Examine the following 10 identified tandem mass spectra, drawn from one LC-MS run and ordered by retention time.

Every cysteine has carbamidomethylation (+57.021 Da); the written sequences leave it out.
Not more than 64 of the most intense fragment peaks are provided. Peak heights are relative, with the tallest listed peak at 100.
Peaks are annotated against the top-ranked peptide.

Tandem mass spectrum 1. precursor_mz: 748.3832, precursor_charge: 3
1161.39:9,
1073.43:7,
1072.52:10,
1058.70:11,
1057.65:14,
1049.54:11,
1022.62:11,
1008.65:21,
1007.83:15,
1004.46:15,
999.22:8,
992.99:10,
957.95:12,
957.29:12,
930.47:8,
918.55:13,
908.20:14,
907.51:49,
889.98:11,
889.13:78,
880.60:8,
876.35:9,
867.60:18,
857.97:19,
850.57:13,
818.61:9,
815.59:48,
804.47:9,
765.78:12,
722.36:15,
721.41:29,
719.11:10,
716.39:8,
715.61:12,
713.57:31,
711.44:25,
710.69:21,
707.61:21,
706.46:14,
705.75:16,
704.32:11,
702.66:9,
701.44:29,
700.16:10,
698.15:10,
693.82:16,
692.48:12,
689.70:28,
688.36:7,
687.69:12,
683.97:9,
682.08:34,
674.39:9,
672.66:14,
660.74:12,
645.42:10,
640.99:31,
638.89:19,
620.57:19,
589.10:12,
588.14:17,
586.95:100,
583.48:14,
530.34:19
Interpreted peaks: y5+ = 583.48, y8+ +QGV = 867.60, y11++ +PM[Oxidation]K = 620.57, y12++ +F = 693.82, y16++ = 908.20, b10+ = 1004.46, y7-H2O+ = 721.41, y13-H2O++ = 713.57, y19+++ or y6+ = 682.08
ID: ISGGNDKQGFPM[Oxidation]KQGVLTHGR, probability 90%

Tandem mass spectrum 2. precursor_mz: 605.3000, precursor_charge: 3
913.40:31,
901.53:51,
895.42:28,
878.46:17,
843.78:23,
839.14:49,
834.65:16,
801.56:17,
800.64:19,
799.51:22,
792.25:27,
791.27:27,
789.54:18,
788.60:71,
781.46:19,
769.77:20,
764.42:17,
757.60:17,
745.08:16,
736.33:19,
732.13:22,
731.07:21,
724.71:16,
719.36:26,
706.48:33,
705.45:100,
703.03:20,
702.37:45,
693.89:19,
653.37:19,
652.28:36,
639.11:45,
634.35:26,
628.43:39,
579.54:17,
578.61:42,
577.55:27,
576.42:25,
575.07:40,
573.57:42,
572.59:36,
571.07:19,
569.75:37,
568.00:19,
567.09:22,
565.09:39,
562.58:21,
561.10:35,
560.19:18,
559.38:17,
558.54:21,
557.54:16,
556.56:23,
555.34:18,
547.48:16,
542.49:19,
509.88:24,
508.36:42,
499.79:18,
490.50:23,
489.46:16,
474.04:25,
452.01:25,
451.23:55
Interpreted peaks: y4+ = 489.46, y6+ +SE = 705.45, y8+ +PV = 901.53, y8++ = 451.23, y9++ +N = 508.36, y11++ +NF = 639.11, y13++ +AD = 732.13, y14++ +L = 788.60, y15++ +T = 839.14, b6+ = 652.28, b7+ +F = 799.51, b8+ +N = 913.40, b10++ +PV = 555.34, b15++ = 834.65, b6-H2O+ = 634.35, b6+ M+1 = 653.37, y6+ M+1 = 706.48
ID: HTLADNFNPVSEERGK, probability 99%

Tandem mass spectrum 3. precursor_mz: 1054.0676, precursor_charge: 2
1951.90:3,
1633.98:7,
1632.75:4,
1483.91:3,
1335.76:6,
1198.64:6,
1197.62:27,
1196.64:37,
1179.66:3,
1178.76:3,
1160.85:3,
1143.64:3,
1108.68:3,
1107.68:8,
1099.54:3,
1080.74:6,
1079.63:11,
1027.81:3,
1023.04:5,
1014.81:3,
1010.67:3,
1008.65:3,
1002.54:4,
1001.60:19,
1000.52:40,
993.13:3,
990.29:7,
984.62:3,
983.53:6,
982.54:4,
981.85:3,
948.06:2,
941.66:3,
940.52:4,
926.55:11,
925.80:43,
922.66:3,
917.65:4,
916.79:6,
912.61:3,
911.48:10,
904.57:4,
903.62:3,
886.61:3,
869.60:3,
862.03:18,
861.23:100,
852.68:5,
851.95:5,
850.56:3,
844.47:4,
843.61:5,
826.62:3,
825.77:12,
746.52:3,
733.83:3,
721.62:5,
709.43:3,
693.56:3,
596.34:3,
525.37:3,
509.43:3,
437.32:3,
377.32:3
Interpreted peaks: y5+ = 509.43, y6+ +S = 596.34, y7+ +I = 709.43, y9+ +PP = 903.62, y10+ +P = 1000.52, y11+ +V = 1099.54, y12+ +P = 1196.64, y16++ = 825.77, y17++ +A = 861.23, y18++ +E = 925.80, b8+ = 911.48, b9+ +P = 1008.65, b10+ +V = 1107.68, y3-H2O+ = 377.32, y10-H2O+ = 982.54, y10-NH3+ = 983.53, y12-H2O+ = 1178.76, y13-NH3+ = 1335.76, a10+ = 1079.63, a14+ = 1483.91, b8+ M+1 = 912.61, y10-NH3+ M+1 = 984.62, y10+ M+1 = 1001.60, b10+ M+1 = 1108.68, y12+ M+1 = 1197.62
ID: KEEAPSLRPVPPPISGGGYR, probability 99%

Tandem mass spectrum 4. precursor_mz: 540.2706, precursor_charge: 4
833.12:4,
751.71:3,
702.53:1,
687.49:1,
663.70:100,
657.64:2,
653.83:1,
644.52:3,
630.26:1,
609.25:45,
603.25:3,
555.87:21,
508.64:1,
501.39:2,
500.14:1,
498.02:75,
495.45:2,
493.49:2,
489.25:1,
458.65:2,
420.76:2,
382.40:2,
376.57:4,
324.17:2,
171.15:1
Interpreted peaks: y10+++ = 382.40, y13++ +ELD = 751.71, y14++ +Y = 833.12, y14+++ = 555.87, y15+++ +C = 609.25, y16+++ +Y = 663.70
ID: GLYCYELDEKAVRPGYPK, probability 90%

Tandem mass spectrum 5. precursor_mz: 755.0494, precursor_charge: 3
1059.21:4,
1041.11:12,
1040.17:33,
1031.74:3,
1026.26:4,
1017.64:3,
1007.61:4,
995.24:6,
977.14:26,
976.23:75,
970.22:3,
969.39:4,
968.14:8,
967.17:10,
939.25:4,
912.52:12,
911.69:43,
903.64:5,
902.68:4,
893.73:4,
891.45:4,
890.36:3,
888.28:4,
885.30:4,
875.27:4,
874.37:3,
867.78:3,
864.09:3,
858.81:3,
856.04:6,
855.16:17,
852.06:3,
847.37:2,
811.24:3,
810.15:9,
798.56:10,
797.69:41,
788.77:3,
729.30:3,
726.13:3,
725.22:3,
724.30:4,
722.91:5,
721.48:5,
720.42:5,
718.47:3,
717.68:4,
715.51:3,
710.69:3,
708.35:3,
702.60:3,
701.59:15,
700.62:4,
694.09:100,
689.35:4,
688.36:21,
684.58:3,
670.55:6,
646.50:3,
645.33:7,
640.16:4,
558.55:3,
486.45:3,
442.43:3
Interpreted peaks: y5+ = 645.33, y12++ = 797.69, y13++ +D = 855.16, y14++ +L = 911.69, y15++ +E = 976.23, y16++ +K = 1040.17, y16+++ = 694.09, b11++ = 688.36, b13++ +QD = 810.15, y15-H2O++ = 967.17, y5+ M+1 = 646.50
ID: AIKELDEWYARQDEQLQK, probability 99%

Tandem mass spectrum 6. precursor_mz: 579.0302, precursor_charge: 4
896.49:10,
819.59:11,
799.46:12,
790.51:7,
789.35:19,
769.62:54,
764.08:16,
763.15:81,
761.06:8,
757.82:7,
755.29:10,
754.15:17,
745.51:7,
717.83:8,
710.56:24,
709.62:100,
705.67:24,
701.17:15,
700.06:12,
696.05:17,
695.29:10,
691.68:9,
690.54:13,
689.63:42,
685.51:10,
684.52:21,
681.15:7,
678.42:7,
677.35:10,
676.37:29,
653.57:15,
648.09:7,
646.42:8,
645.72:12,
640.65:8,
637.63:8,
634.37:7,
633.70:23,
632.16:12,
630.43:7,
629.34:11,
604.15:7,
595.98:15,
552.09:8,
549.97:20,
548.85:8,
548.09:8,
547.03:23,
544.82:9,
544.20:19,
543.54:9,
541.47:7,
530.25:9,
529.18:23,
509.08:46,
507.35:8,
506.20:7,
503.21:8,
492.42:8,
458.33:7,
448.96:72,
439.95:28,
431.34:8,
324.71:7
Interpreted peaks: y5+ = 684.52, y6+ +D = 799.46, y7+ +P = 896.49, y7++ = 448.96, y10++ +KEH = 645.72, y11++ +S = 689.63, y12++ +F = 763.15, y12+++ = 509.08, y13++ +I = 819.59, b5+ = 529.18, b6+ +F = 676.37, b7+ +I = 789.35, b12++ = 709.62, b13++ +P = 757.82, b5+ M+1 = 530.25, b6+ M+1 = 677.35, y5+ M+1 = 685.51, b7+ M+1 = 790.51
ID: AREGDFIFSKEHPDTFNFR, probability 99%

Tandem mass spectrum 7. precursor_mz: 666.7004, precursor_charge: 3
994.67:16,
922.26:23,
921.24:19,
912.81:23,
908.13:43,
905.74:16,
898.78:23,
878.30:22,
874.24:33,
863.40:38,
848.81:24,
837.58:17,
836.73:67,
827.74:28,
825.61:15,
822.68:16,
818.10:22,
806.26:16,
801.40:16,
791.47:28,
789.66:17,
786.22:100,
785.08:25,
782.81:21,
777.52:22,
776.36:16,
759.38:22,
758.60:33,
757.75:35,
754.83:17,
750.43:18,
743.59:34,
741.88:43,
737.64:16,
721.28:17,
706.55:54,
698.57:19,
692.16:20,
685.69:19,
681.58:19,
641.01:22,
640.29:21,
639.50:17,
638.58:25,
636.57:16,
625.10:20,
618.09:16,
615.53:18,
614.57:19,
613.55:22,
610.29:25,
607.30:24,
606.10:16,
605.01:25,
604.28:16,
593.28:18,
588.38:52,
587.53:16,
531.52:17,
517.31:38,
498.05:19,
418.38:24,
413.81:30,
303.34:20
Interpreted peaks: y3+ +SRR = 418.38, y5+ +EG = 604.28, y10++ = 531.52, y13++ +LWI = 737.64, y14++ +P = 786.22, y15++ +T = 836.73, b9+ = 994.67, b9++ = 498.05, b17++ = 912.81
ID: GLRTPLWIGLASEEGSRR, probability 99%

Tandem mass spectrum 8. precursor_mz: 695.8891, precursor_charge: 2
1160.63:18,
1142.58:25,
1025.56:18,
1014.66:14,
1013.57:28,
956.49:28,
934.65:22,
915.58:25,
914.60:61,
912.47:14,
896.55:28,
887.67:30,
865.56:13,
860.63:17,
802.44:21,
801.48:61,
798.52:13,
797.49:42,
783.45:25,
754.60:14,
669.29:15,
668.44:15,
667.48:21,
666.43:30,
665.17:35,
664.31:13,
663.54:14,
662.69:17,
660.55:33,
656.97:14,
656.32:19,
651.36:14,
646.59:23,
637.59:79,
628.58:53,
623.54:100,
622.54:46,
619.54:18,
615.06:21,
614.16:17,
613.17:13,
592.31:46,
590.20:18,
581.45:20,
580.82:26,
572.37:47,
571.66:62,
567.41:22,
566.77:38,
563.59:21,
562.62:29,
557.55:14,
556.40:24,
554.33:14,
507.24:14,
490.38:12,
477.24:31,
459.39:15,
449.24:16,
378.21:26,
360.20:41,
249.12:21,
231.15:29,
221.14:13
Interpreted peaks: y5+ = 572.37, y7+ +KT = 801.48, y8+ +L = 914.60, y11++ +TEV = 622.54, b2+ +FT = 249.12, b4+ +EV = 477.24, b5+ +L = 590.20, b8+ +KTH = 956.49, b10+ +GF = 1160.63, b11++ +L = 637.59, y5-H2O+ = 554.33, y7-H2O+ = 783.45, y8-H2O+ = 896.55, a2+ = 221.14, a4+ = 449.24, y2+ or b2-H2O+ = 231.15, b3-H2O+ or y3-H2O+ = 360.20, b3+ or y3+ = 378.21, y9++ or b9++ = 507.24, b9+ or y9+ = 1013.57, y10+ or b10-H2O+ = 1142.58, y8+ M+1 = 915.58
ID: FTEVLKTHGFLV, probability 99%

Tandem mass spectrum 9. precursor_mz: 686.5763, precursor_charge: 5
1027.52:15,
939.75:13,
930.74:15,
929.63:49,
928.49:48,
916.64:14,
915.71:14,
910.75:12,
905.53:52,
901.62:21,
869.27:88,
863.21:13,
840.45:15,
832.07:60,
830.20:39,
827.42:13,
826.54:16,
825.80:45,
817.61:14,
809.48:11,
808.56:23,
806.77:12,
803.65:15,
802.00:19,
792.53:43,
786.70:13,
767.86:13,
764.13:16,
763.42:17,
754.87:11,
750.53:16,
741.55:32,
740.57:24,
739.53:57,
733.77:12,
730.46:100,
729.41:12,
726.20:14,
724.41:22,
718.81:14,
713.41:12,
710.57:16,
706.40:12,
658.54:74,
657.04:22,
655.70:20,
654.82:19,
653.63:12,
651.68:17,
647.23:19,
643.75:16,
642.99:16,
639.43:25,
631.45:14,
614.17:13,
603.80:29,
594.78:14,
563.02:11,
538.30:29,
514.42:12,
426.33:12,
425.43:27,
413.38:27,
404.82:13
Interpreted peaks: y3+ +HLR = 425.43, y4+ +I = 538.30, y5+ +T = 639.43, y6+ +W = 825.80, y19+++ = 730.46, y21+++ +SV = 792.53, b7++ or y6++ = 413.38, y6-NH3+ or b7-NH3+ = 808.56
ID: LSFQHDPETSVLILRKPGVNVASDWTIHLR, probability 90%

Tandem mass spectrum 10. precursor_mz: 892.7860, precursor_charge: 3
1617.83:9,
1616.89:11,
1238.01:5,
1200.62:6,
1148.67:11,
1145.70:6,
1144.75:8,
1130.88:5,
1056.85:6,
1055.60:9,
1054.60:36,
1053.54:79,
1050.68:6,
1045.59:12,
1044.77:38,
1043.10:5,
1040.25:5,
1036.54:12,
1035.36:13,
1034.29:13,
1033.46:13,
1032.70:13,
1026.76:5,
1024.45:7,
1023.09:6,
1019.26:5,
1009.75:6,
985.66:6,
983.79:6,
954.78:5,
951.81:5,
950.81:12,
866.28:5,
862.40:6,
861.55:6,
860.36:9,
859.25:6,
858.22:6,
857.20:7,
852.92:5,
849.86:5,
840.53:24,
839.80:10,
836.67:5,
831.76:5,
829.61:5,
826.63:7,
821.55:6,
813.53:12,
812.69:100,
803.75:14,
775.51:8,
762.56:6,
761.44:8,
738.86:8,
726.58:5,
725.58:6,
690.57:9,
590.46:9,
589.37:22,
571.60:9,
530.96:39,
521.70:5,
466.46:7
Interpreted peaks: y5+ = 589.37, y7+ +AD = 775.51, y8++ +R = 466.46, y9++ +E = 530.96, y12++ +GFD = 690.57, y13++ +P = 738.86, b10+ = 1053.54, b11+ +F = 1200.62, b15+ = 1616.89, b19++ = 1044.77, b21++ +AE = 1144.75, y14-H2O++ or y14-NH3++ = 803.75, y14++ or y22+++ = 812.69, y5+ M+1 = 590.46, b10+ M+1 = 1054.60, b15+ M+1 = 1617.83
ID: [Acetyl]-AQVLRGTVADFPGFDERADAETLR, probability 90%

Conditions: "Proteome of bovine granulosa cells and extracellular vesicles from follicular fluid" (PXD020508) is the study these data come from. The biological material was derived from Bos taurus. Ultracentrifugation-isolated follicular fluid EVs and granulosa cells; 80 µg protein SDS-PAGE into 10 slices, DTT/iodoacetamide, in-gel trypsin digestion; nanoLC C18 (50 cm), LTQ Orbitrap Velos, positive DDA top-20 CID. The sample: material: follicular fluid extracellular vesicles; setting: small antral follicles 3-6 mm; extract: SDS-PAGE 10 bands, in-gel trypsin digest. Protein cleavage by trypsin. The data come from LTQ Orbitrap Velos. The fragment scans are low resolution (about ±0.5 m/z).